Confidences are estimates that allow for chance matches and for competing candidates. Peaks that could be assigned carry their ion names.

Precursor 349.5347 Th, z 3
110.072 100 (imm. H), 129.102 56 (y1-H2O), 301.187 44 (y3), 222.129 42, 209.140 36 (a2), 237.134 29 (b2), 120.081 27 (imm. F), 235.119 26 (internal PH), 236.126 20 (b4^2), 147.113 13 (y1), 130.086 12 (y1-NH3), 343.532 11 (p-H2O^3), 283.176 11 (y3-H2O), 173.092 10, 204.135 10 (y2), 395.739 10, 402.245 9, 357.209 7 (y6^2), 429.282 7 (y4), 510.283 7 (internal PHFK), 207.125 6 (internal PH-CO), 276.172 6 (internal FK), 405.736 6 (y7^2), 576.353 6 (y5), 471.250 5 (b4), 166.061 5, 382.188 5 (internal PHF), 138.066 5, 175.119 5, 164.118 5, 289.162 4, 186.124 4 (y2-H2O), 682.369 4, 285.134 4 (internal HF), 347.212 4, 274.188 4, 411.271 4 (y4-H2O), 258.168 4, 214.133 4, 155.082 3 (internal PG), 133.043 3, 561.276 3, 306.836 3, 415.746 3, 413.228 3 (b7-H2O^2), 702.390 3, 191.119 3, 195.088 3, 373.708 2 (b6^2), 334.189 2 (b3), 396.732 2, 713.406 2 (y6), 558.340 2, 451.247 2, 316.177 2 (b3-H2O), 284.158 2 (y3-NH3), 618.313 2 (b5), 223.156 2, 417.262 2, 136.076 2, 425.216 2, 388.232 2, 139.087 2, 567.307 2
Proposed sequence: HVPHFKPGK, probability 0.99
Molecular formula: C50H75N15O10; Mass error: +0.1 ppm; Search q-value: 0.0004; Residues the ladder does not order: H1-V2

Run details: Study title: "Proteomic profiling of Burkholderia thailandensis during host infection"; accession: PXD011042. Species listed for the study: Homo sapiens and Burkholderia thailandensis. The study applies BONCAT labelling (azidonorleucine incorporated through an engineered methionyl-tRNA synthetase, then biotin click chemistry and streptavidin enrichment) to Burkholderia thailandensis. It profiles the bacterial proteome during infection of A549 human lung epithelial cells and compares it with bacterial monoculture in LB. Input lysates and enriched eluates were analysed, with three biological replicates per condition for the quantitative comparison. The sample: extract: total lysate (input); fraction: gel band 10. Digestion was done with trypsin. Instrument of acquisition: Q Exactive.